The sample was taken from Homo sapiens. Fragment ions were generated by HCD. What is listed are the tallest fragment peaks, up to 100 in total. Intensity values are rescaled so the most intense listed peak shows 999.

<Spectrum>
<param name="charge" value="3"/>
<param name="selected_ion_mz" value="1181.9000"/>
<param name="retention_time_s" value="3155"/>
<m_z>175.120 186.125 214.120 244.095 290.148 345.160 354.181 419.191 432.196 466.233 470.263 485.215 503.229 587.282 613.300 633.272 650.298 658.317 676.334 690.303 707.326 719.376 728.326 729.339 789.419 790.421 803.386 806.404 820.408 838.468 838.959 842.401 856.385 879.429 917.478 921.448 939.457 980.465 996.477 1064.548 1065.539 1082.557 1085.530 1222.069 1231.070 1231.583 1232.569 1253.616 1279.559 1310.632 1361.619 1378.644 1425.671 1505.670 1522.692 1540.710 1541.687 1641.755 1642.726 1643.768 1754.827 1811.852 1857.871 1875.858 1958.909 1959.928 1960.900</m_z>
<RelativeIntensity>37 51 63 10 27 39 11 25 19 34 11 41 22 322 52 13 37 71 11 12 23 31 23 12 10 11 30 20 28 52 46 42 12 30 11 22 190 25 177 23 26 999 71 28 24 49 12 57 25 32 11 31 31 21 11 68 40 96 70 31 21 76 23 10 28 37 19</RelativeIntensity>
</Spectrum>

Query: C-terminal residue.
R = arginine.

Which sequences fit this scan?
LKNQDEINKNVMSAFGLTDDQVSGPPSAPAEDR
Assignment confidence: 0.90

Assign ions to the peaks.
175.120 -> y1, 290.148 -> y2, 345.160 -> int NVM, 419.191 -> y3, 432.196 -> int NVMS, 587.282 -> y5, 658.317 -> y6, 728.326 -> y7-NH3, 842.401 -> y8, 921.448 -> y9-H2O, 939.457 -> y9, 996.477 -> y10, 1222.069 -> y24-H2O(2+), 1231.070 -> y24(2+), 1310.632 -> y13, 1425.671 -> y14, 1522.692 -> y15-H2O, 1540.710 -> y15, 1641.755 -> y16, 1754.827 -> y17, 1811.852 -> y18, 1958.909 -> y19, 1959.928 -> y19 isotope